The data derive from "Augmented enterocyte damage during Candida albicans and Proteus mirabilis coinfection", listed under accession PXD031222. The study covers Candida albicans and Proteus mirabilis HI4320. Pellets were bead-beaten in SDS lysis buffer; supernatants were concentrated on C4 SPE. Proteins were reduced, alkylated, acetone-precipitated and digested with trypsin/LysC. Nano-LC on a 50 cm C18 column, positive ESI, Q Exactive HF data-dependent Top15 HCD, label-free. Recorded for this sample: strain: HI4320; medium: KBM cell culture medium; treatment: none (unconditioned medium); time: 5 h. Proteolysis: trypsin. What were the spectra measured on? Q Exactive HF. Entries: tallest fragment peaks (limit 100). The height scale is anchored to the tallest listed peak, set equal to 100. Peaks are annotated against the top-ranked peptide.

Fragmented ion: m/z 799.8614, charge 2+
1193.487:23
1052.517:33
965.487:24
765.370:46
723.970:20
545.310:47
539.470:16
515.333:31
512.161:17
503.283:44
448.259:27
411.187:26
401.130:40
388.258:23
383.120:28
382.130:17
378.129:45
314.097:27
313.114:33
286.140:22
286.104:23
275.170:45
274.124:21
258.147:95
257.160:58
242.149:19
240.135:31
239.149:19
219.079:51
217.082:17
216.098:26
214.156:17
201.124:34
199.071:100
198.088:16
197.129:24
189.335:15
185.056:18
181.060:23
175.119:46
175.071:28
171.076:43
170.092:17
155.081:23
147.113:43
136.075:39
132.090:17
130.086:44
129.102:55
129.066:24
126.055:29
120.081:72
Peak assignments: 120.081 Imm-F | 129.102 y1-H2O | 130.086 y1-NH3 | 147.113 y1 | 175.071 SS internal | 198.088 b2-H2O | 199.071 b2-NH3 | 201.124 SL internal | 214.156 IQ-CO internal | 216.098 b2 | 217.082 SE internal | 242.149 IQ internal | 257.160 y2-H2O | 258.147 y2-NH3 | 275.170 y2 | 313.114 b3-H2O | 314.097 b3-NH3 | 378.129 FDD internal | 388.258 y3 | 401.130 b4-NH3 | 503.283 y4 | 765.370 y6 | 965.487 y8 | 1052.517 y9
Proposed peptides:
1. QSDSESSLFDDIQK	99%
Molecular formula: C66H103N17O29
Theoretical neutral mass: 1597.7108 Da
Matched intensity: 57%
Protein match: site-specific DNA-methyltransferase (adenine-specific) (PMI2479, B4EWU6)
Position in protein: 396-409
Organism: Proteus mirabilis
Precursor neutral mass: 1597.708 Da